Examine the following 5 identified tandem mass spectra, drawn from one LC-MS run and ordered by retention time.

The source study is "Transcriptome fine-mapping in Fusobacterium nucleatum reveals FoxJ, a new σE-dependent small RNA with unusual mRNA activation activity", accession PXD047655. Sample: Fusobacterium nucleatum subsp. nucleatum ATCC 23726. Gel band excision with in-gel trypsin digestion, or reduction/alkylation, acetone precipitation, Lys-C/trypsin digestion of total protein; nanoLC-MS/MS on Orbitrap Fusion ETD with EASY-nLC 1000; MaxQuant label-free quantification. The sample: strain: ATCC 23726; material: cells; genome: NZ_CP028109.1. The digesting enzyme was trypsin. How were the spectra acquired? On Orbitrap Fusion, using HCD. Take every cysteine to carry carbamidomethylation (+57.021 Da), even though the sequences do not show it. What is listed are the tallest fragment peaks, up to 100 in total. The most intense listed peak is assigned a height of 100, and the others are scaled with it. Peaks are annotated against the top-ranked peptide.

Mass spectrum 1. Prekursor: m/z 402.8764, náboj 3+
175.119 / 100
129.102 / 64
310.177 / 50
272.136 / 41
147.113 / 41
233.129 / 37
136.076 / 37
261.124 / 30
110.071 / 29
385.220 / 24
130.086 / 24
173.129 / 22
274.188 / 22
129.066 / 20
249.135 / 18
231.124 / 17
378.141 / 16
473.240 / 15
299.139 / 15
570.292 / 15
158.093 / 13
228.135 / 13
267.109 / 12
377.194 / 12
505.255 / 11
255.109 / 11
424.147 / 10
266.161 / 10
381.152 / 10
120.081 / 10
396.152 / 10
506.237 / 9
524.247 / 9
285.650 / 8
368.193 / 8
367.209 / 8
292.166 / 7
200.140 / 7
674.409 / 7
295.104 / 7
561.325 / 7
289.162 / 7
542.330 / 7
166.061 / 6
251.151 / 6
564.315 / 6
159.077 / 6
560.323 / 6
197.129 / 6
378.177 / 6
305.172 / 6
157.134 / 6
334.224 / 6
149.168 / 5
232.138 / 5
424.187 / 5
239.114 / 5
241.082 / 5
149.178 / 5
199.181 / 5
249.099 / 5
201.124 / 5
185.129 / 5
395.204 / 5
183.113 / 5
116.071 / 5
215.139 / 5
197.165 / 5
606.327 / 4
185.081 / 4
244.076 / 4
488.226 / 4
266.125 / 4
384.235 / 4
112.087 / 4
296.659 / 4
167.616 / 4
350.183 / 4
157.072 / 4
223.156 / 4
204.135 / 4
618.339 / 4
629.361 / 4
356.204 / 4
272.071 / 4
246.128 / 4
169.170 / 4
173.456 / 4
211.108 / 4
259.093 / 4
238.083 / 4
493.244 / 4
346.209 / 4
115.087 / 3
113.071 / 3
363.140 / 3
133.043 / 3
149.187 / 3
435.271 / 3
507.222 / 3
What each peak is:
129.10: y_1-H2O
310.18: y_2
147.11: y_1
136.08: imm Y
110.07: imm H
130.09: y_1-NH3
249.14: b_2-NH3
378.14: int. HEE-H2O
473.24: y_3
570.29: y_4
377.19: b_3-H2O
266.16: b_2
396.15: int. HEE
506.24: b_4-H2O
524.25: b_4
285.65: y_4++
367.21: a_3
292.17: y_2-H2O
378.18: b_3-NH3
424.19: int. PYY
395.20: b_3
507.22: b_4-NH3
Peptide call: KHEEIPYYK
Certainty: 99%
PTMs: none; Error: -0.6 ppm; Taxon: Fusobacterium nucleatum; Observed mass: 1205.607 Da

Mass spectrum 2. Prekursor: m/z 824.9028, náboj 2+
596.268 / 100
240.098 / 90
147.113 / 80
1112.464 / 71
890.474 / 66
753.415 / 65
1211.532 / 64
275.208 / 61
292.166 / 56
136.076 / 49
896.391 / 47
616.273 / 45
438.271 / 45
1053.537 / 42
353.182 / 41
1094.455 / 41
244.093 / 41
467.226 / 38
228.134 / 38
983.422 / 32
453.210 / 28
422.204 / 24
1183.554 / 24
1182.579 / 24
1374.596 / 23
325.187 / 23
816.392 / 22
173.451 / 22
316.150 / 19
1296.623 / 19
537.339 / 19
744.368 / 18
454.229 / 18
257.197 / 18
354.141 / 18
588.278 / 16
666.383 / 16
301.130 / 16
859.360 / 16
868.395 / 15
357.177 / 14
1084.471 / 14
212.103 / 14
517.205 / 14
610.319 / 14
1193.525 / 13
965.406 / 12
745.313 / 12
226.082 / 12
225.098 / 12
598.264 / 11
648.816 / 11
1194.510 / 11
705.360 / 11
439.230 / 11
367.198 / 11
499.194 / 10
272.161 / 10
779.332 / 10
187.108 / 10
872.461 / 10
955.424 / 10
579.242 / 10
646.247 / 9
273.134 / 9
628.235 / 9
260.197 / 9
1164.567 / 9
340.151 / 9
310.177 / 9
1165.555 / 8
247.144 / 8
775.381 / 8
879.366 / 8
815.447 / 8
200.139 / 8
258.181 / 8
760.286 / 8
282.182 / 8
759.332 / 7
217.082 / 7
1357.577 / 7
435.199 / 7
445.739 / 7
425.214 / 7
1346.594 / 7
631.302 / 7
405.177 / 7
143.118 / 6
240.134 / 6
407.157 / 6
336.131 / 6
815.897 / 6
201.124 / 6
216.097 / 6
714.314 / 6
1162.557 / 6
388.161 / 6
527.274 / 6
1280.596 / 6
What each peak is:
596.27: b_5
240.10: b_2
147.11: y_1
1112.46: b_9
890.47: y_7
753.42: y_6
1211.53: b_10
275.21: y_2
292.17: int. YK
136.08: imm Y
896.39: b_7
438.27: y_3
1053.54: y_8
353.18: b_3
1094.46: b_9-H2O
244.09: int. NE
467.23: b_4
228.13: int. LN
983.42: b_8
453.21: int. HSEV
1182.58: y_9
1374.60: b_11
325.19: a_3
816.39: precursor-NH3++
316.15: int. SEV
1296.62: y_10
537.34: y_4
257.20: y_2-H2O
354.14: int. HSE
666.38: y_5
301.13: int. YH
868.40: a_7
357.18: int. LNE
1084.47: a_9
212.10: a_2
517.21: int. EYHS
1193.53: b_10-H2O
965.41: b_8-H2O
226.08: int. NE-H2O
225.10: int. HS
648.82: y_10++
1194.51: b_10-NH3
705.36: y_11++
439.23: a_4
872.46: y_7-H2O
955.42: a_8
579.24: b_5-NH3
273.13: int. YH-CO
1164.57: y_9-H2O
1165.56: y_9-NH3
879.37: b_7-NH3
200.14: int. LN-CO
258.18: y_2-NH3
759.33: b_6
217.08: int. SE
1357.58: b_11-NH3
445.74: y_7++
1346.59: a_11
407.16: int. NEY
336.13: int. HSE-H2O
815.90: precursor-H2O++
216.10: int. NE-CO
388.16: int. YHS
527.27: y_8++
Peptide call: [Gln->pyro-Glu]-QQLNEYHSEVYKK
Certainty: 99%
PTMs: cyclisation to pyroglutamate on the N-terminus; Error: +1.1 ppm; Taxon: Fusobacterium nucleatum; Observed mass: 1647.791 Da

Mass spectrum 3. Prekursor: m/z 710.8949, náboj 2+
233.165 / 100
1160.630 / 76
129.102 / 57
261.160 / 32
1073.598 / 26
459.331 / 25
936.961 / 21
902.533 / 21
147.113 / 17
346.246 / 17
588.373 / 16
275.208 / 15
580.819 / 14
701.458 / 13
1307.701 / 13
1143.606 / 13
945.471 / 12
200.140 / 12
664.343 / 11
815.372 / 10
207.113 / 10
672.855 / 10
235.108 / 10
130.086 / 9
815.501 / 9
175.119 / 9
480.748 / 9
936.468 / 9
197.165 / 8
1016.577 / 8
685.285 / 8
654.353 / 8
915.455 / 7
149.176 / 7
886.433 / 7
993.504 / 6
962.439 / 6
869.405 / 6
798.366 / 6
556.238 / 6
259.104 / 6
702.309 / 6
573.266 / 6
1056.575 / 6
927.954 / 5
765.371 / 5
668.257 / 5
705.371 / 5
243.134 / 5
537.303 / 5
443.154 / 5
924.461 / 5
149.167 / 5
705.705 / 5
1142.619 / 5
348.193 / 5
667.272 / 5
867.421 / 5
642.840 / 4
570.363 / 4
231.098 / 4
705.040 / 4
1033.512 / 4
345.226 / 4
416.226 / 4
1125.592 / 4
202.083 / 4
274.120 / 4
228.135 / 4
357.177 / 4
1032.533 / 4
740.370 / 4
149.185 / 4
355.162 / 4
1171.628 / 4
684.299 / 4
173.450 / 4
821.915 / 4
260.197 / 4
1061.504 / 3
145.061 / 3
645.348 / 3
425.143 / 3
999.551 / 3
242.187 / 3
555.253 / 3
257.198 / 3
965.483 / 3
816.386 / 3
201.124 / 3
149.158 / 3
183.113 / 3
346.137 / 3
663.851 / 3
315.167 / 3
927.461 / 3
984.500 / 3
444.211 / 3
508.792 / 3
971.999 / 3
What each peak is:
233.17: a_2
1160.63: y_11
129.10: y_1-H2O
261.16: b_2
1073.60: y_10
459.33: y_4
902.53: y_8
147.11: y_1
346.25: y_3
588.37: y_5
275.21: y_2
580.82: y_11++
701.46: y_6
1307.70: y_12
1143.61: y_11-NH3
200.14: int. AK
207.11: int. FS-CO
235.11: int. FS
130.09: y_1-NH3
815.50: y_7
1016.58: y_9
654.35: y_12++
259.10: int. SGN
1056.58: y_10-NH3
243.13: int. LE
537.30: y_10++
1142.62: y_11-H2O
348.19: b_3
570.36: y_5-H2O
202.08: int. NS
228.14: int. NL
357.18: int. NLE
145.06: int. SG
645.35: y_12-H2O++
999.55: y_9-NH3
257.20: y_2-H2O
816.39: b_8-NH3
346.14: int. SGNS
315.17: int. SNL
444.21: int. SNLE
508.79: y_9++
Peptide call: IFSGNSNLELAKK
Certainty: 99%
PTMs: none; Error: +2.2 ppm; Taxon: Fusobacterium nucleatum; Observed mass: 1419.775 Da

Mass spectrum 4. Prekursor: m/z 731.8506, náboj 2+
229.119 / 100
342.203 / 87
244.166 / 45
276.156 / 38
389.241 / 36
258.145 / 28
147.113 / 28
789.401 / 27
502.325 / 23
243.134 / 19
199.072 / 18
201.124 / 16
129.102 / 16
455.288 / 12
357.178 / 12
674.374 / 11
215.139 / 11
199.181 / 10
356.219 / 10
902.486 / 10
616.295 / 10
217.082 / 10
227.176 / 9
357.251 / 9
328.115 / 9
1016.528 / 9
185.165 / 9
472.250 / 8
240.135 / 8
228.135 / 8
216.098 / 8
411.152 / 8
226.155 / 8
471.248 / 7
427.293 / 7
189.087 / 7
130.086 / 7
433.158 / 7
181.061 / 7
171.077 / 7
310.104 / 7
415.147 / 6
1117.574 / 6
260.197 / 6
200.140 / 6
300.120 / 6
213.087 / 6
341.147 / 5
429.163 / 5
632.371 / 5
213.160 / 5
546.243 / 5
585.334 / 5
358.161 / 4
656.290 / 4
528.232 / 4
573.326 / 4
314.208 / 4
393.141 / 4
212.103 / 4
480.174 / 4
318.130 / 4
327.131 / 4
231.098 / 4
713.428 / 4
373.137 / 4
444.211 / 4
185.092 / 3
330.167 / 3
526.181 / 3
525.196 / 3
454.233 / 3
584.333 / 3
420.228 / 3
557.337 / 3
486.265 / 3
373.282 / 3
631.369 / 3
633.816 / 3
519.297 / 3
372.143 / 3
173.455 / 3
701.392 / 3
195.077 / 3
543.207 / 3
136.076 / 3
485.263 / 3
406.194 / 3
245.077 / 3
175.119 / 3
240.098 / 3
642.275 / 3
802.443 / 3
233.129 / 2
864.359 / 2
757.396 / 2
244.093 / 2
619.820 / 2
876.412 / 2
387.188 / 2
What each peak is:
244.17: y_2
147.11: y_1
789.40: y_7
199.07: b_2-H2O
129.10: y_1-H2O
674.37: y_6
902.49: y_8
217.08: b_2
357.25: y_3
328.12: b_3-H2O
1016.53: y_9
226.16: y_2-H2O
189.09: a_2
130.09: y_1-NH3
433.16: int. DTSE
1117.57: y_10
429.16: b_4-H2O
656.29: b_6-H2O
573.33: y_5
318.13: a_3
444.21: int. TNID
330.17: int. IDT
543.21: b_5-H2O
Peptide call: ESETNIDTSELPK
Certainty: 99%
PTMs: none; Error: +2.2 ppm; Taxon: Fusobacterium nucleatum; Observed mass: 1461.687 Da

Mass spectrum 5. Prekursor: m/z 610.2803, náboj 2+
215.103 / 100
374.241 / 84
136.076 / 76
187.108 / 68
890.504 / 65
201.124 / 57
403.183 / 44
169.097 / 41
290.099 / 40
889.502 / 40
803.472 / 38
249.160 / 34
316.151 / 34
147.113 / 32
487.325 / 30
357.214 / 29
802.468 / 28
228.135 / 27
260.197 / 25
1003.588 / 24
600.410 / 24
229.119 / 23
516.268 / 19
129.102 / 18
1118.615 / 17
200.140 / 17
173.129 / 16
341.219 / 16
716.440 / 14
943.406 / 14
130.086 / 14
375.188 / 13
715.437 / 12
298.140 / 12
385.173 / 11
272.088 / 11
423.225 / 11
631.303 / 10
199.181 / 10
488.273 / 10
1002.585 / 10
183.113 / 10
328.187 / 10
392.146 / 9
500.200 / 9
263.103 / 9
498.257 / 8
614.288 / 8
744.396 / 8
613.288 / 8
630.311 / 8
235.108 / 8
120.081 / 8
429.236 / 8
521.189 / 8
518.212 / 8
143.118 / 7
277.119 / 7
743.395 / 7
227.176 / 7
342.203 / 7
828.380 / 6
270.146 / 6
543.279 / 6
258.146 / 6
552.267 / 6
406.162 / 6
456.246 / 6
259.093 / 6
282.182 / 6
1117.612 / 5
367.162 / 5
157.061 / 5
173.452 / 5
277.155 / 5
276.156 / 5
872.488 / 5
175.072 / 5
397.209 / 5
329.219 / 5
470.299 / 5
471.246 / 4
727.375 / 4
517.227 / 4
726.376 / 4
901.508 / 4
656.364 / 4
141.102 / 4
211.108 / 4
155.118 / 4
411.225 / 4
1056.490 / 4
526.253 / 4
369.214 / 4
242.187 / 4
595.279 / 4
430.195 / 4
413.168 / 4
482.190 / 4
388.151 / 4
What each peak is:
136.08: imm Y
249.16: a_2
147.11: y_1
129.10: y_1-H2O
943.41: y_7
130.09: y_1-NH3
423.23: y_3
120.08: imm F
828.38: y_6
258.15: y_2-H2O
552.27: y_4
277.16: b_2
276.16: y_2
1056.49: y_8
Peptide call: YLDFEEFEK
Certainty: 90%
PTMs: none; Error: +1.3 ppm; Taxon: Fusobacterium nucleatum; Observed mass: 1218.546 Da
Apparently also in the isolation window: VDLSSDLINLK (2+), giving b_2 215.10, y_2 260.20, b_3 328.19, y_3 374.24, y_4 487.33, y_5 600.41, y_6 715.44, y_7 802.47, y_8 889.50, y_9 1002.59, y_10 1117.61